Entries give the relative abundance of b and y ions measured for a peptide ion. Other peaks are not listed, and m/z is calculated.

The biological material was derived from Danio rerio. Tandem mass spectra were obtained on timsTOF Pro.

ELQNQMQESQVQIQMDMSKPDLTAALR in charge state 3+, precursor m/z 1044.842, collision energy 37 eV
485.235,19% [b4]
613.294,67% [b5]
644.409,17% [y6]
724.865,100% [y13²⁺]
788.895,59% [y14²⁺]
872.393,57% [b7]
909.466,52% [y16²⁺]
1066.546,76% [y19²⁺]
1195.096,17% [y21²⁺]
1381.667,43% [y24²⁺]

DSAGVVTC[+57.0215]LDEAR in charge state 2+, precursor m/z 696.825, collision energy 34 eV
203.066,14% [b2]
246.156,9% [y2]
274.103,25% [b3]
331.125,66% [b4]
375.199,14% [y3]
430.193,34% [b5]
490.226,30% [y4]
529.262,14% [b6]
603.310,27% [y5]
630.309,4% [b7]
763.340,16% [y6]
790.340,3% [b8]
864.388,100% [y7]
963.456,28% [y8]
1018.451,3% [b10]
1062.525,3% [y9]
1119.546,7% [y10]
1190.583,8% [y11]

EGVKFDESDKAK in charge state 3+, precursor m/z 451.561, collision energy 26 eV
218.150,49% [y2]
231.140,35% [y4²⁺]
274.656,42% [y5²⁺]
339.177,53% [y6²⁺]
346.245,78% [y3]
396.690,73% [y7²⁺]
414.235,11% [b4]
461.272,96% [y4]
470.225,54% [y8²⁺]
504.219,55% [b9²⁺]
534.272,60% [y9²⁺]
548.304,100% [y5]
603.786,52% [b11²⁺]
612.317,11% [y11²⁺]
676.330,49% [b6]
677.346,48% [y6]
792.373,27% [y7]
939.442,32% [y8]
1067.537,24% [y9]

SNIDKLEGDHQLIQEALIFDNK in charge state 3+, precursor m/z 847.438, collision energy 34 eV
261.156,28% [y2]
315.166,48% [b3]
376.183,13% [y3]
430.193,58% [b4]
523.251,38% [y4]
539.282,48% [y9²⁺]
555.265,60% [b10²⁺]
558.288,13% [b5]
595.824,50% [y10²⁺]
619.294,64% [b11²⁺]
636.335,48% [y5]
675.836,22% [b12²⁺]
732.378,45% [b13²⁺]
749.419,40% [y6]
796.407,43% [b14²⁺]
800.415,9% [b7]
820.456,28% [y7]
842.439,100% [y14²⁺]
857.436,35% [b8]
860.929,42% [b15²⁺]
870.949,42% [y15²⁺]
896.447,67% [b16²⁺]
935.471,30% [y16²⁺]
949.499,9% [y8]
952.989,9% [b17²⁺]
972.463,12% [b9]
992.013,42% [y17²⁺]
1009.531,57% [b18²⁺]
1077.557,38% [y9]
1083.066,33% [b19²⁺]
1109.522,31% [b10]
1113.574,37% [y19²⁺]
1140.579,9% [b20²⁺]

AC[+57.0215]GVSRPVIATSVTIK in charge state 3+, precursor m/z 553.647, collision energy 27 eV
260.197,47% [y2]
361.245,96% [y3]
364.679,78% [b7²⁺]
388.165,69% [b4]
460.313,43% [y4]
470.755,32% [b9²⁺]
506.274,81% [b10²⁺]
547.345,88% [y5]
592.872,35% [y11²⁺]
631.298,12% [b6]
636.388,67% [y12²⁺]
648.393,92% [y6]
685.922,79% [y13²⁺]
714.433,100% [y14²⁺]
719.430,35% [y7]
728.351,14% [b7]
794.448,81% [y15²⁺]
827.419,54% [b8]
832.514,54% [y8]
1011.540,12% [b10]
1028.635,42% [y10]

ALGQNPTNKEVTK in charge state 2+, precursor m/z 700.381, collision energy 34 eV
185.128,50% [b2]
248.160,83% [y2]
347.229,70% [y3]
370.208,51% [b4]
476.271,22% [y4]
484.251,37% [b5]
581.304,17% [b6]
604.366,88% [y5]
682.352,20% [b7]
718.409,16% [y6]
796.395,11% [b8]
819.457,30% [y7]
916.510,100% [y8]
924.490,18% [b9]
1030.553,33% [y9]
1053.532,16% [b10]
1152.601,25% [b11]
1215.633,52% [y11]
1253.648,9% [b12]

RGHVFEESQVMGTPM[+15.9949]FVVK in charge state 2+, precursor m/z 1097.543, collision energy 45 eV
345.250,39% [y3]
450.257,53% [b4]
492.318,63% [y4]
597.326,18% [b5]
639.353,100% [y5]
726.368,40% [b6]
736.406,33% [y6]
837.454,49% [y7]
855.411,23% [b7]
894.475,16% [y8]
1025.516,46% [y9]
1070.501,89% [b9]
1169.570,42% [b10]
1339.675,19% [y12]

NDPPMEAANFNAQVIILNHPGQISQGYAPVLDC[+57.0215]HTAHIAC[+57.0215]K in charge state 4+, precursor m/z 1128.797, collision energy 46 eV
230.077,54% [b2]
307.143,89% [y2]
327.130,100% [b3]
378.181,21% [y3]
424.183,66% [b4]
491.265,34% [y4]
549.253,74% [y9²⁺]
555.223,9% [b5]
606.766,24% [y10²⁺]
628.324,30% [y5]
663.308,39% [y11²⁺]
684.266,68% [b6]
699.361,28% [y6]
755.303,45% [b7]
761.369,32% [y13²⁺]
796.887,35% [y14²⁺]
800.408,52% [y7]
826.340,24% [b8]
906.930,21% [y16²⁺]
937.467,12% [y8]
940.383,38% [b9]
1045.510,16% [b19²⁺]
1087.451,36% [b10]
1097.498,22% [y9]
1122.547,35% [b21²⁺]
1201.494,21% [b11]
1212.083,75% [y22²⁺]
1212.525,22% [y10]
1280.613,9% [y23²⁺]
1286.634,25% [b24²⁺]
1325.609,23% [y11]
1337.634,9% [y24²⁺]

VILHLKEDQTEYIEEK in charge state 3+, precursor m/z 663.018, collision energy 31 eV
203.103,34% [y3²⁺]
213.160,57% [b2]
276.155,40% [y2]
326.244,29% [b3]
405.198,56% [y3]
456.221,30% [y7²⁺]
463.303,100% [b4]
474.779,53% [b8²⁺]
518.282,20% [y4]
538.809,57% [b9²⁺]
576.387,18% [b5]
577.764,25% [y9²⁺]
589.332,20% [b10²⁺]
653.854,34% [b11²⁺]
681.345,39% [y5]
704.482,26% [b6]
706.333,61% [y11²⁺]
735.385,15% [b12²⁺]
762.875,17% [y12²⁺]
791.927,42% [b13²⁺]
810.388,7% [y6]
831.404,48% [y13²⁺]
833.524,17% [b7]
856.449,16% [b14²⁺]
887.947,31% [y14²⁺]
911.436,16% [y7]
920.970,32% [b15²⁺]
944.489,27% [y15²⁺]
948.551,27% [b8]
1039.494,30% [y8]
1076.610,19% [b9]
1154.521,17% [y9]
1283.564,18% [y10]

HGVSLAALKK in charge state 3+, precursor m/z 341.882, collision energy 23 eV
195.088,25% [b2]
265.687,10% [y5²⁺]
275.208,13% [y2]
294.156,17% [b3]
381.188,100% [b4]
388.292,13% [y3]
459.329,35% [y4]
494.272,33% [b5]
530.366,27% [y5]
565.309,3% [b6]
636.346,10% [b7]
643.450,9% [y6]
730.482,7% [y7]

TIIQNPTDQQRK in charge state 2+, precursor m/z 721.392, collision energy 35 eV
215.139,46% [b2]
303.214,18% [y2]
328.223,42% [b3]
431.272,34% [y3]
456.282,68% [b4]
559.331,71% [y4]
570.325,48% [b5]
674.358,33% [y5]
775.406,45% [y6]
872.458,100% [y7]
883.452,10% [b8]
986.501,77% [y8]
1011.511,35% [b9]
1114.560,57% [y9]
1227.644,10% [y10]
1295.670,10% [b11]

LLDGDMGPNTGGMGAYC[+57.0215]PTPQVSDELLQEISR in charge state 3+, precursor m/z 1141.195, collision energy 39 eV
262.151,29% [y2]
342.202,27% [b3]
375.235,29% [y3]
504.278,71% [y4]
514.251,41% [b5]
632.336,55% [y5]
645.291,27% [b6]
702.313,30% [b7]
745.420,22% [y6]
757.396,88% [y13²⁺]
799.365,7% [b8]
807.920,37% [y14²⁺]
856.447,100% [y15²⁺]
858.504,20% [y7]
913.408,7% [b9]
936.462,35% [y16²⁺]
987.547,6% [y8]
1014.456,24% [b10]
1017.994,17% [y17²⁺]
1071.478,12% [b11]
1082.023,19% [y19²⁺]
1102.574,6% [y9]
1128.499,15% [b12]
1189.606,25% [y10]
1204.565,7% [y22²⁺]
1259.539,13% [b13]
1288.674,6% [y11]
1387.598,7% [b15]
1389.147,29% [y26²⁺]
1416.733,7% [y12]
1513.786,13% [y13]
1540.692,17% [y29²⁺]
1550.661,22% [b16]

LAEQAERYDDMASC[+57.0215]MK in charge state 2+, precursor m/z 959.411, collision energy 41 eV
278.153,33% [y2]
438.184,11% [y3]
442.230,17% [b4]
513.267,10% [b5]
525.216,58% [y4]
596.253,100% [y5]
642.309,32% [b6]
727.294,75% [y6]
798.410,33% [b7]
842.320,29% [y7]
957.347,16% [y8]
961.474,27% [b8]
1076.501,10% [b9]
1191.528,51% [b10]